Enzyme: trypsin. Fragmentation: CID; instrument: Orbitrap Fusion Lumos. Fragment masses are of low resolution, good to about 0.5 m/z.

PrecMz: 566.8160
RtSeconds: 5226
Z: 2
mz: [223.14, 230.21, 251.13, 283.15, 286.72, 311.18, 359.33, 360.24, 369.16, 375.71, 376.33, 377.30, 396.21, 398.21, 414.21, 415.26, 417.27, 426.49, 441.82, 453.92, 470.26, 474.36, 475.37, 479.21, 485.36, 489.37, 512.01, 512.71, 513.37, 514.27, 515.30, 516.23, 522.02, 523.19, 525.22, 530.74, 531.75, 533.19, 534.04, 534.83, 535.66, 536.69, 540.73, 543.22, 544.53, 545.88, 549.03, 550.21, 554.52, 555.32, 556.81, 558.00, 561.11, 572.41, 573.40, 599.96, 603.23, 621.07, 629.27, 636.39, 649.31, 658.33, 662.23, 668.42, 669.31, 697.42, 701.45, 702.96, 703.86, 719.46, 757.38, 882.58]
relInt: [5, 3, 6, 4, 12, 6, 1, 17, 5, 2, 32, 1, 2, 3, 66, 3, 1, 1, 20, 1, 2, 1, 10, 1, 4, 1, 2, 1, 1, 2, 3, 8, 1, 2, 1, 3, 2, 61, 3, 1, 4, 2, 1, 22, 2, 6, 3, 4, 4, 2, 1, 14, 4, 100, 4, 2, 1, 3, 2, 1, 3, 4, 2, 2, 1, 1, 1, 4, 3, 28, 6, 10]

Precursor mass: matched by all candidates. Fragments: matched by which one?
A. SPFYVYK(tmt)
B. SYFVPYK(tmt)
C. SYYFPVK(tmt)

Which one? C, SYYFPVK(tmt).

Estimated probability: 0.99
Peak labels: 223.14 -> a2; 251.13 -> b2; 360.24 -> y4++; 376.33 -> y1; 377.30 -> y1 isotope; 414.21 -> b3; 415.26 -> b3 isotope; 441.82 -> y5++; 475.37 -> y2; 543.22 -> b4-H2O; 558.00 -> precursor-H2O++; 572.41 -> y3; 573.40 -> y3 isotope; 658.33 -> b5; 719.46 -> y4; 757.38 -> b6; 882.58 -> y5